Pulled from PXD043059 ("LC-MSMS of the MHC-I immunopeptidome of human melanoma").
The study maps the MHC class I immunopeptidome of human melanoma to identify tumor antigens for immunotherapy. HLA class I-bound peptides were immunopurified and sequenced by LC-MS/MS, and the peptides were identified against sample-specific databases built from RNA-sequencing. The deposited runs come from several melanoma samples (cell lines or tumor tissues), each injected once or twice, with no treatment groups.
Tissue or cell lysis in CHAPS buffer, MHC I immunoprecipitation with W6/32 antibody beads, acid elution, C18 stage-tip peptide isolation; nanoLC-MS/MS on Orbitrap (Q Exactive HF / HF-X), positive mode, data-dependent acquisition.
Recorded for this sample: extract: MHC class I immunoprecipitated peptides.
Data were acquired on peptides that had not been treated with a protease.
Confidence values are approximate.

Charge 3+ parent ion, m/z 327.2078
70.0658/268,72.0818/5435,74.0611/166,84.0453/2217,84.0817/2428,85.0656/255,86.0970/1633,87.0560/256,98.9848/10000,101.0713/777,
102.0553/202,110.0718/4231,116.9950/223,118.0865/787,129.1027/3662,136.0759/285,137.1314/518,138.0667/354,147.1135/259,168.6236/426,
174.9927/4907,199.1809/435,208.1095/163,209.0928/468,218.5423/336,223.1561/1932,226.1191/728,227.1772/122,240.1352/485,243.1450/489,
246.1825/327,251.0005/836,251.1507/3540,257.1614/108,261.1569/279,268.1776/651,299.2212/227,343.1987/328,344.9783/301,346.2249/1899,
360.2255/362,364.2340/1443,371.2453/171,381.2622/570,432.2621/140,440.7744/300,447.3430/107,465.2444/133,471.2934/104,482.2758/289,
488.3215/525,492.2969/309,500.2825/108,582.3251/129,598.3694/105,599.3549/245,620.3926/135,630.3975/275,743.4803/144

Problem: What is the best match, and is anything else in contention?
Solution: HLIQKNKV
Confidence: very high

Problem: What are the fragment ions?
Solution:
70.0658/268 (?),72.0818/5435 (V immonium),74.0611/166 (?),84.0453/2217 (Q-NH3 immonium),84.0817/2428 (K-NH3 immonium),85.0656/255 (?),86.0970/1633 (L/I immonium),87.0560/256 (N immonium),98.9848/10000 (?),101.0713/777 (Q immonium),
102.0553/202 (?),110.0718/4231 (H immonium),116.9950/223 (?),118.0865/787 (y1),129.1027/3662 (?),136.0759/285 (?),137.1314/518 (?),138.0667/354 (?),147.1135/259 (?),168.6236/426 (?),
174.9927/4907 (?),199.1809/435 (?),208.1095/163 (?),209.0928/468 (?),218.5423/336 (?),223.1561/1932 (a2),226.1191/728 (?),227.1772/122 (?),240.1352/485 (?),243.1450/489 (?),
246.1825/327 (y2),251.0005/836 (?),251.1507/3540 (b2),257.1614/108 (?),261.1569/279 (?),268.1776/651 (?),299.2212/227 (?),343.1987/328 (y3-NH3),344.9783/301 (?),346.2249/1899 (b3-H2O),
360.2255/362 (y3),364.2340/1443 (b3),371.2453/171 (?),381.2622/570 (?),432.2621/140 (?),440.7744/300 (?),447.3430/107 (?),465.2444/133 (?),471.2934/104 (y4-NH3),482.2758/289 (?),
488.3215/525 (y4),492.2969/309 (b4),500.2825/108 (?),582.3251/129 (?),598.3694/105 (?),599.3549/245 (y5-NH3),620.3926/135 (b5),630.3975/275 (?),743.4803/144 (?)